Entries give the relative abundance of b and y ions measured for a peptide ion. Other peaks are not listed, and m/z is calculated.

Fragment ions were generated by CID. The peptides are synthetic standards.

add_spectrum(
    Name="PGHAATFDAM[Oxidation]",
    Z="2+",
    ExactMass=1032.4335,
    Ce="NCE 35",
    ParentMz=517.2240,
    mz_values=[155.081,166.053,217.611,237.090,268.135,292.140,352.117,363.178,399.182,434.215,440.187,468.698,499.186,535.262,600.233,671.271,682.331,797.358,868.395,936.388],
    intensity_values=[10,170,10,90,30,10,110,30,100,490,420,280,999,240,140,110,110,260,320,10],
    annotation=["b2","y1","b5++","y2","b6++","b3","y3","b4","b8++","b5","y8++","y9++","y4","b6","y5","y6","b7","b8","b9","y9"]
)

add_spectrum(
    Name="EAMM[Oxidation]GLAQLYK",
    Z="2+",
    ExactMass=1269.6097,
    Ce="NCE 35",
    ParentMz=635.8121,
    mz_values=[201.087,310.176,311.682,332.127,368.224,396.734,423.260,470.252,479.163,536.184,551.319,571.291,622.356,649.268,720.305,735.440,792.461,848.364,939.497,961.448,1070.537,1124.511,1141.574],
    intensity_values=[30,370,70,40,10,10,270,200,100,430,490,170,999,70,80,180,709,50,100,140,60,140,40],
    annotation=["b2","y2","y5++","b3","y6++","y7++","y3","y8++","b4","b5","y4","y10++","y5","b6","b7","y6","y7","b8","y8","b9","y9","b10","y10"]
)

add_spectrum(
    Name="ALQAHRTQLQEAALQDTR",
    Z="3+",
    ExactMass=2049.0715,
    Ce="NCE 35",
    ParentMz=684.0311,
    mz_values=[276.167,313.187,339.196,352.190,384.224,389.720,391.194,453.749,510.291,516.259,519.252,521.283,574.320,632.336,636.831,638.841,674.360,677.384,703.373,709.879,765.405,766.421,774.410,778.432,830.450,833.935,869.453,887.963,903.453,906.490,933.482,938.487,1019.574,1031.512,1144.596,1147.633,1276.676],
    intensity_values=[300,40,20,10,30,10,30,80,70,20,120,50,230,150,30,350,330,50,170,300,160,180,180,20,80,310,450,999,180,40,240,20,40,50,30,20,10],
    annotation=["y2","b3","b6++","y6++","b4","b7++","y3","b8++","b9++","y9++","y4","b5","b10++","y5","y11++","b11++","b12++","b6","y6","b13++","y13++","b14++","y7","b7","b15++","y14++","y15++","b16++","y8","b8","y16++","b17++","b9","y9","y10","b10","b11"]
)

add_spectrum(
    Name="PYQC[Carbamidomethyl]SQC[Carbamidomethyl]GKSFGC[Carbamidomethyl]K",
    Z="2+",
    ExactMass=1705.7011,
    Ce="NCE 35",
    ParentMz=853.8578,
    mz_values=[261.123,307.143,364.165,389.182,511.233,536.239,549.213,555.229,579.755,598.265,636.245,659.771,672.279,700.790,723.800,726.360,764.303,780.805,783.382,805.331,924.334,943.412,981.355,1071.471,1109.450,1158.503,1196.482,1318.534,1343.551,1400.572,1446.592],
    intensity_values=[68,102,352,454,352,23,159,57,23,999,68,148,11,79,352,216,227,57,715,965,125,352,136,159,579,613,136,670,375,45,284],
    annotation=["b2","y2","y3","b3","y4","y9++","b4","b9++","y10++","y5","b5","y11++","b11++","b12++","y12++","y6","b6","b13++","y7","y13++","b7","y8","b8","y9","b9","y10","b10","y11","b11","b12","y12"]
)

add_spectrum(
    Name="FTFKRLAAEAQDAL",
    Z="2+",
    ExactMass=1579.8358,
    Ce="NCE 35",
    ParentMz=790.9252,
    mz_values=[432.758,446.225,517.262,524.287,532.798,568.317,593.333,632.346,646.304,666.867,680.388,689.859,717.341,725.378,864.509,901.463,935.546,1057.564,1064.589,1135.626,1185.659,1263.684,1332.727],
    intensity_values=[50,30,40,30,30,40,20,100,40,70,120,999,90,370,210,10,190,80,270,110,20,30,10],
    annotation=["b7++","y4","y5","b4","b9++","b10++","y11++","b11++","y6","y12++","b5","b12++","y7","b13++","b7","y9","b8","y10","b9","b10","y11","b11","y12"]
)

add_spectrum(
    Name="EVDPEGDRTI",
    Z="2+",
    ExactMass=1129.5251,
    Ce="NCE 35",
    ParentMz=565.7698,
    mz_values=[229.118,233.150,344.145,389.251,394.201,449.699,451.714,500.223,501.249,504.278,561.299,690.342,742.289,787.394,898.390,902.421,999.438],
    intensity_values=[50,60,70,190,999,20,549,180,90,100,110,60,20,460,20,240,10],
    annotation=["b2","y2","b3","y3","y7++","b8++","y8++","b9++","y9++","y4","y5","y6","b7","y7","b8","y8","b9"]
)

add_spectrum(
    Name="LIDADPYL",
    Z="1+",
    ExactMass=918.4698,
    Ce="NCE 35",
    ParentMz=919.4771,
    mz_values=[295.165,342.202,392.218,413.239,507.245,528.266,578.282,625.319,693.309,788.383,806.393],
    intensity_values=[70,50,999,30,230,729,40,60,110,959,30],
    annotation=["y2","b3","y3","b4","y4","b5","y5","b6","y6","b7","y7"]
)

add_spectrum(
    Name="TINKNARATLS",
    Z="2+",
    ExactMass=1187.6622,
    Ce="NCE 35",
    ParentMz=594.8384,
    mz_values=[215.139,219.134,329.182,391.219,399.733,430.751,435.251,457.277,485.775,487.773,542.317,544.315,547.320,571.320,618.357,642.357,732.400,798.458,860.495,869.495,970.543,974.538],
    intensity_values=[120,30,80,10,20,40,190,40,140,999,519,60,80,60,160,40,619,60,200,240,20,290],
    annotation=["b2","y2","b3","y4","b7++","y8++","b8++","b4","b9++","y9++","b10++","y10++","y5","b5","y6","b6","y7","b7","y8","b8","b9","y9"]
)

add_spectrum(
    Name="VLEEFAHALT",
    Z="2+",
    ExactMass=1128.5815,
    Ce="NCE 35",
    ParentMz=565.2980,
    mz_values=[213.160,233.150,304.187,330.179,342.202,394.701,413.708,441.246,449.227,459.222,471.245,505.769,512.283,515.764,618.313,659.351,689.350,788.394,826.409,897.446,917.436,1010.531,1030.520],
    intensity_values=[157,43,43,29,43,14,29,171,357,86,128,999,143,228,71,114,86,228,71,514,571,970,29],
    annotation=["b2","y2","y3","y6++","b3","y7++","b7++","y4","b8++","y8++","b4","b9++","y5","y9++","b5","y6","b6","y7","b7","b8","y8","b9","y9"]
)

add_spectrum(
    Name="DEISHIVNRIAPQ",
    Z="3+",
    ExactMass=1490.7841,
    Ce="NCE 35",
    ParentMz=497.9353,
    mz_values=[244.129,245.077,315.166,358.161,397.706,524.307,532.778,567.823,589.320,624.838,673.365,695.336,698.394],
    intensity_values=[160,80,20,10,10,10,20,120,50,999,50,10,30],
    annotation=["y2","b2","y3","b3","b7++","y9++","b9++","y10++","b10++","b11++","b12++","b6","y6"]
)

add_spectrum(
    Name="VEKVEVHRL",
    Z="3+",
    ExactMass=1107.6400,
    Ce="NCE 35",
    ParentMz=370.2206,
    mz_values=[132.102,213.135,228.644,229.118,262.669,288.203,293.166,342.700,357.213,376.724,411.229,425.262,440.772,456.282,489.280,505.293,524.330,585.324,653.373,752.441],
    intensity_values=[20,150,30,200,589,110,40,60,40,60,40,240,999,40,130,899,90,160,100,90],
    annotation=["y1","y3++","b4++","b2","y4++","y2","b5++","b6++","b3","y6++","b7++","y3","y7++","b4","b8++","y8++","y4","b5","y5","y6"]
)

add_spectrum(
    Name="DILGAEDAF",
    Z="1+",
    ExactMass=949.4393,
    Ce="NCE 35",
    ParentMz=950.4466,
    mz_values=[399.224,470.261,481.193,552.230,599.304,609.251,714.330,722.336,785.368],
    intensity_values=[20,60,20,10,90,70,190,260,999],
    annotation=["b4","b5","y4","y5","b6","y6","b7","y7","b8"]
)

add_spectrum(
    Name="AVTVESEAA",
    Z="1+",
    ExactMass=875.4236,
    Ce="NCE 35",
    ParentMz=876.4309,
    mz_values=[371.229,500.271,506.209,587.304,605.278,706.325,716.346,787.383,805.394],
    intensity_values=[10,94,42,94,42,62,500,999,52],
    annotation=["b4","b5","y5","b6","y6","y7","b7","b8","y8"]
)

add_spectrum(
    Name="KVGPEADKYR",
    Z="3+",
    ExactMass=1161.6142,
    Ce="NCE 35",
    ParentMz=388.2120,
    mz_values=[175.119,233.642,291.666,326.674,338.182,382.245,439.722,466.277,468.233,494.759,511.287,517.767],
    intensity_values=[20,30,10,100,20,999,40,20,170,30,20,190],
    annotation=["y1","y3++","b6++","y5++","y2","b4","y7++","y3","y8++","b9++","b5","y9++"]
)